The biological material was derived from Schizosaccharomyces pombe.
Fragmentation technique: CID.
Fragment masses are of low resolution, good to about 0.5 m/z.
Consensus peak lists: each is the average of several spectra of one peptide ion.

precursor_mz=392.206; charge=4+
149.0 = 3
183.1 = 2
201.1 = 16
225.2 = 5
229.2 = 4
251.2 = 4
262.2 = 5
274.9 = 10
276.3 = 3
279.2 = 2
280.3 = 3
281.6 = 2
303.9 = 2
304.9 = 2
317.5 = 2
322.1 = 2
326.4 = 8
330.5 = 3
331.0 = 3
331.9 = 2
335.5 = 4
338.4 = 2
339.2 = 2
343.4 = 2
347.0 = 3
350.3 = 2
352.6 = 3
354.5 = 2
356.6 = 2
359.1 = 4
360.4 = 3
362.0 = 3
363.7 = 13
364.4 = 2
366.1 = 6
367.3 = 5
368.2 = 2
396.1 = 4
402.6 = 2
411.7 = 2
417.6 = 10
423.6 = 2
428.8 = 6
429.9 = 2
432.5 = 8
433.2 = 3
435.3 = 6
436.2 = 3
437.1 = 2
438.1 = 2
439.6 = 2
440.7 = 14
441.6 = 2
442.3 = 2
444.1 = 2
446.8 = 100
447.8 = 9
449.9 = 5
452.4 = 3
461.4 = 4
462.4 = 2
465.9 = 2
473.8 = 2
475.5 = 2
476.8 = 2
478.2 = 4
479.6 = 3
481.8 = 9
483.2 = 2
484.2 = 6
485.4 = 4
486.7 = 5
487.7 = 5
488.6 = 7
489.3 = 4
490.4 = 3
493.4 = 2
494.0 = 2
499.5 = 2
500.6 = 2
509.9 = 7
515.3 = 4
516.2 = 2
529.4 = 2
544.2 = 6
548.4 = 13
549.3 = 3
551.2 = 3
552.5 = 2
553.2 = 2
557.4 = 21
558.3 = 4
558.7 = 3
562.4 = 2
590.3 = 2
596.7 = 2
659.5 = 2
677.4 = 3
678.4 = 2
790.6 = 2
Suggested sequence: DLSHHLSVESASRK - very strong
Modifications: none | Monoisotopic mass: 1564.7958 Da | Explained intensity: 42% | From protein: Aromatic amino acid aminotransferase C56E4.03 (SPAC56E4.03, O14192) | Position in protein: 7-20 | Species: Schizosaccharomyces pombe | Order taken from the database: D1-L2, S7-V8, A11-K14
Peak annotations:
* 461.4 = y4
* 548.4 = y5
* 274.9 = y5 2+
* 677.4 = y6
* 432.5 = y8 2+
* 557.4 = y10 2+
* 417.6 = y11 3+
* 446.8 = y12 3+
* 229.2 = b2
* 590.3 = b5
* 440.7 = y12-H2O 3+
* 201.1 = a2
* 549.3 = y5 13C